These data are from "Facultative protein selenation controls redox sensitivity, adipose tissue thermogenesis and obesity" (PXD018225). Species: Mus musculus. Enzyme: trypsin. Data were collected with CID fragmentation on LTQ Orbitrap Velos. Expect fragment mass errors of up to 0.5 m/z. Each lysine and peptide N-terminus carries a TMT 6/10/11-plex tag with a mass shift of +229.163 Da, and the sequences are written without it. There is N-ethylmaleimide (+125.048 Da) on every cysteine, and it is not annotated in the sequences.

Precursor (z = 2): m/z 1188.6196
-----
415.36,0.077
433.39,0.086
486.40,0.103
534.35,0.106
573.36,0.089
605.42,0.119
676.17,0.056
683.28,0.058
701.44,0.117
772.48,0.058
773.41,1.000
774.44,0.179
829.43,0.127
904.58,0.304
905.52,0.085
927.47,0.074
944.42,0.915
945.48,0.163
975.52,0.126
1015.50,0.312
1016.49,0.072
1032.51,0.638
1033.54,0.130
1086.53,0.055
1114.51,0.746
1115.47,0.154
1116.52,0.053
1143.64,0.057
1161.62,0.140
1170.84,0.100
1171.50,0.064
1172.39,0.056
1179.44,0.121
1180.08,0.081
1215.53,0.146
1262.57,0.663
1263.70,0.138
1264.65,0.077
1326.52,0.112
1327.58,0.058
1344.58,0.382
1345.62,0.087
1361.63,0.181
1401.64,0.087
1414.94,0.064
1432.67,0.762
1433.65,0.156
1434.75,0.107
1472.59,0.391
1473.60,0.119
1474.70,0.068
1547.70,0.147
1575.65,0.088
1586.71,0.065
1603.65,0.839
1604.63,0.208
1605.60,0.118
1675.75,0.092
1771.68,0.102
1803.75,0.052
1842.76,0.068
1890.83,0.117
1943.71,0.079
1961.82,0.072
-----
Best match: NAASQQDAVTEGAMPAATGK - very strong, 99%
Monoisotopic mass: 2375.2157 Da
Mass error: +3.8 ppm
Cleavages seen: 16 of 19
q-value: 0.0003
Protein match: Myb-binding protein 1A (Mybbp1a, Q7TPV4)
Protein's organism: Mus musculus
Neutral mass: 2375.225 Da
Peak identities:
mz,ion
433.39,y2
486.40,b3
534.35,y3
573.36,b4
605.42,y4
683.28,b5-H2O
701.44,b5
773.41,y6
829.43,b6
904.58,y7
905.52,y7 M+1
927.47,b7-NH3
944.42,b7
945.48,b7 M+1
975.52,y8
1015.50,b8
1016.49,b8 M+1
1032.51,y9
1033.54,y9 M+1
1086.53,a9
1114.51,b9
1115.47,b9 M+1
1143.64,y10-H2O
1161.62,y10
1179.44,precursor-H2O²⁺
1215.53,b10
1262.57,y11
1263.70,y11 M+1
1326.52,b11-H2O
1344.58,b11
1345.62,b11 M+1
1361.63,y12
1401.64,b12
1432.67,y13
1433.65,y13 M+1
1472.59,b13
1473.60,b13 M+1
1547.70,y14
1586.71,b14-NH3
1603.65,b14
1604.63,b14 M+1
1675.75,y15
1771.68,b16
1803.75,y16
1842.76,b17
1890.83,y17
1961.82,y18